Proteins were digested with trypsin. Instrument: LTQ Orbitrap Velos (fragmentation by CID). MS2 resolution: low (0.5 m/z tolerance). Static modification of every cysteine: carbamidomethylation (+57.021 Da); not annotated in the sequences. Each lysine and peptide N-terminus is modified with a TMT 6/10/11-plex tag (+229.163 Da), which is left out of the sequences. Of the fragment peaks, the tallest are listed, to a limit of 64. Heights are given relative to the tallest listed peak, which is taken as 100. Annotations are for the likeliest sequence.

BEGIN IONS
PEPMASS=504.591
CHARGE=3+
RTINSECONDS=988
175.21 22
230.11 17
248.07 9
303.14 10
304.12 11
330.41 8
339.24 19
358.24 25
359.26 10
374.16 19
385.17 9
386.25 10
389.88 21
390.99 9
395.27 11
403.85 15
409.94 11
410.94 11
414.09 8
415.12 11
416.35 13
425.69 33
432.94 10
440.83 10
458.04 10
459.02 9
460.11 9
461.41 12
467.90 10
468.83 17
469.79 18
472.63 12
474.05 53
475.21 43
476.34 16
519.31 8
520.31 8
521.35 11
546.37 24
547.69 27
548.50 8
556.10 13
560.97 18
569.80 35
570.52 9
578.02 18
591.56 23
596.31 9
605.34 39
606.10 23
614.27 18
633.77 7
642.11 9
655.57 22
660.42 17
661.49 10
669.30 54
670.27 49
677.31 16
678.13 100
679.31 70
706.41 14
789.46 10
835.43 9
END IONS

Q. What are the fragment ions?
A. y1 (175.21); y2 (303.14); y3 (374.16); y5 (546.37); y6 (706.41); y7 (835.43); y9²⁺ (578.02); b1 (358.24); b2 (521.35); b3 (677.31); b3²⁺ (339.24); b4²⁺ (403.85); b6²⁺ (519.31); b7²⁺ (569.80); b8²⁺ (605.34); b9²⁺ (669.30); b4-NH3 (789.46); b3-NH3 or b9-H2O²⁺ (660.42)

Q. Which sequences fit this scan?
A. QYRECATAQR, 99%